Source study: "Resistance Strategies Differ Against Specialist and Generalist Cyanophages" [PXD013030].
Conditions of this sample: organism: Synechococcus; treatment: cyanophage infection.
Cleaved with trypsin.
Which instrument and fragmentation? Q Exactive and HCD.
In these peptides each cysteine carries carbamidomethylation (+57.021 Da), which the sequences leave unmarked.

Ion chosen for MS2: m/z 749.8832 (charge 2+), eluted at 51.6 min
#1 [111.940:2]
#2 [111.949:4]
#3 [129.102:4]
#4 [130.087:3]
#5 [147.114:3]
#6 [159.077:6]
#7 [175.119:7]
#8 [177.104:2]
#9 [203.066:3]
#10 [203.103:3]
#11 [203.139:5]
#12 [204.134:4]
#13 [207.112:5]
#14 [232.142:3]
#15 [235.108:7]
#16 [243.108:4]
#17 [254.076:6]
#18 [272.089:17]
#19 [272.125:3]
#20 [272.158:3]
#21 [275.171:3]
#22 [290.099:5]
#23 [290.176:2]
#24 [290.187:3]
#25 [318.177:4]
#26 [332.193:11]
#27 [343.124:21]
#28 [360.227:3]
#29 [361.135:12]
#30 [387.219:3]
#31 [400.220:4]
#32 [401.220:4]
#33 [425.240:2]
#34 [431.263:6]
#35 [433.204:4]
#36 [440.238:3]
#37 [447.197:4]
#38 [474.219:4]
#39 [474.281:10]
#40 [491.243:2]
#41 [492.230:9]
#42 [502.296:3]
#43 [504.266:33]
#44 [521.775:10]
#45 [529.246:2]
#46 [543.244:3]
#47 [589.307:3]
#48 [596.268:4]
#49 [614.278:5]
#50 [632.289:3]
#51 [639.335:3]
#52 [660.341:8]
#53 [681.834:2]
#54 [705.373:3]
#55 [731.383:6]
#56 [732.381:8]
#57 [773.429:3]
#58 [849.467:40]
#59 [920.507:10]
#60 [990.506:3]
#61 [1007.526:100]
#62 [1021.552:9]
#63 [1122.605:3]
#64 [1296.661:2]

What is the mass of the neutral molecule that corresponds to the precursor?
1497.752 Da [(m/z − 1.00728) × 2].

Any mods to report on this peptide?
No reportable modification.

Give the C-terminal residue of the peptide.
R (arginine).

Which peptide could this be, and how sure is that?
TTSSTTAPIAQAHGR
Chance of being right: 0.99

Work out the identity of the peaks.
y1 = 175.119; b2 = 203.103; y2 = 232.142; b3-H2O = 272.125; y8 2+ = 425.240; y4 = 440.238; b7-H2O = 632.289; y6 = 639.335; y8 = 849.467; y9 = 920.507; y10 = 1021.552; y11 = 1122.605; y13 = 1296.661

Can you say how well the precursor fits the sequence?
The error is -1.1 ppm, given a calculated m/z of 749.8841.

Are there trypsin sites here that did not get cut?
No missed cleavages.

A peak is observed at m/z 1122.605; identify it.
Identity of m/z 1122.605: y11 - the last 11 residues (TTAPIAQAHGR), charge 1+.

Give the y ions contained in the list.
y1, y2, y4, y6, y8, y9, y10, y11 and y13.